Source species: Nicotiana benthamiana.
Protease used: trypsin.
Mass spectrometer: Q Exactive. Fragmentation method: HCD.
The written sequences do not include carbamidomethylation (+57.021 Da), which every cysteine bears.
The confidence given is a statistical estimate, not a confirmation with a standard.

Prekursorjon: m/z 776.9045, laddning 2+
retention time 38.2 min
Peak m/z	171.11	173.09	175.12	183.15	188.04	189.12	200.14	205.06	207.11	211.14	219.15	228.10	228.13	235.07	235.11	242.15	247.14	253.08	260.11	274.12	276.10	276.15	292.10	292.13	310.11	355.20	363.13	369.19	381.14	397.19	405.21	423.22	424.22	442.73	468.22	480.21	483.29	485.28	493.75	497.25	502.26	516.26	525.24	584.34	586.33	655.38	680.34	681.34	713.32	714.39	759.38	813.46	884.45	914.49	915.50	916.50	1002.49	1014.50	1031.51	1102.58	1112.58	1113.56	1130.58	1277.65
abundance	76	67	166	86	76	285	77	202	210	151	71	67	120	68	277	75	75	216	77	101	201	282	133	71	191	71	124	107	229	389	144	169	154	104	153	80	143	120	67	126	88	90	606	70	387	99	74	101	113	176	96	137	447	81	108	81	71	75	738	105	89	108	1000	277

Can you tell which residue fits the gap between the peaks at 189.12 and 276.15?
A difference of 87.03 is observed; it matches serine (S), residue mass 87.03.

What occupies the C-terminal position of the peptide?
Leucine or isoleucine (L/I).

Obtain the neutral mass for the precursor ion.
The m/z less the proton mass (1.00728), all multiplied by 2, is 1551.794 Da.

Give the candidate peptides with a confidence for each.
KPSAVTANDFVFSGL (confidence 0.99)

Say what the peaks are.
189.12,y2
276.15,y3
423.22,y4
483.29,b5
584.34,b6
655.38,b7
884.45,b9
442.73,b9^2
1031.51,b10
516.26,b10^2
1130.58,b11
1277.65,b12
171.11,y2-18
405.21,y4-18
1014.50,b10-17
1112.58,b11-18
1113.56,b11-17
1102.58,a11
274.12,internal-FSG-18
292.13,internal-FSG
355.20,internal-PSAV

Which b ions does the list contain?
b5, b6, b7, b9, b10, b11 and b12.

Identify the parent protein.
Germin-like protein (LOC104233238, A0A1U7WYB1, Nicotiana sylvestris), residues 41 to 55; it is shared, with other genes numbering 1.